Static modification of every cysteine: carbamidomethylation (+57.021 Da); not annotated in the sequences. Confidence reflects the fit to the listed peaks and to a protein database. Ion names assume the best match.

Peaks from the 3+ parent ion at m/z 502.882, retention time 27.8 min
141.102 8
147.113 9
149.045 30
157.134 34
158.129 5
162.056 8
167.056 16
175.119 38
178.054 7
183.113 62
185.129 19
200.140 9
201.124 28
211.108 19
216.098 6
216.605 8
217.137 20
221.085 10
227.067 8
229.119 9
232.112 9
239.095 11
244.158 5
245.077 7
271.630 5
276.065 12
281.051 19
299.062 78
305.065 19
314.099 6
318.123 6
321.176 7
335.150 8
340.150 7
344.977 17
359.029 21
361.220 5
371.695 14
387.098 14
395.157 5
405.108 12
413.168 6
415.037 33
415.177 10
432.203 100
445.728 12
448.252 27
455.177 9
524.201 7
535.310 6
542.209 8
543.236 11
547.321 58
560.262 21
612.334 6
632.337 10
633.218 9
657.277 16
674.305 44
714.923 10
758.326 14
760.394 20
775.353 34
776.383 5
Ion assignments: y1 (175.12), a2 (201.12), b2-H2O (211.11), y3^2 (216.61), b2 (229.12), y2-NH3 (318.12), y2 (335.15), b3-H2O (340.15), int. EDC-H2O (387.10), int. EDC (405.11), y3-NH3 (415.18), y3 (432.20), b4-H2O (455.18), y4-NH3 (543.24), y4 (560.26), b5 (633.22), y5-NH3 (657.28), y5 (674.31), y6-NH3 (758.33), y6 (775.35)
Possible identities: {"EVEDCVTNQPCR": "99%"}
Formula: C58H95N19O24S2 | Share of listed intensity explained: 37% | Backbone bonds with an ion: 8 of 11 | Source protein: Complement component C8 beta chain (C8b, Q8BH35) | Taxon: Mus musculus | Stretches of unproven order: E1-V2, E3-C5

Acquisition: The specimen is from Mus musculus. The sample: material: cerebrospinal fluid. The protease here was trypsin. The instrument in this experiment was Q Exactive HF; ions were fragmented by HCD.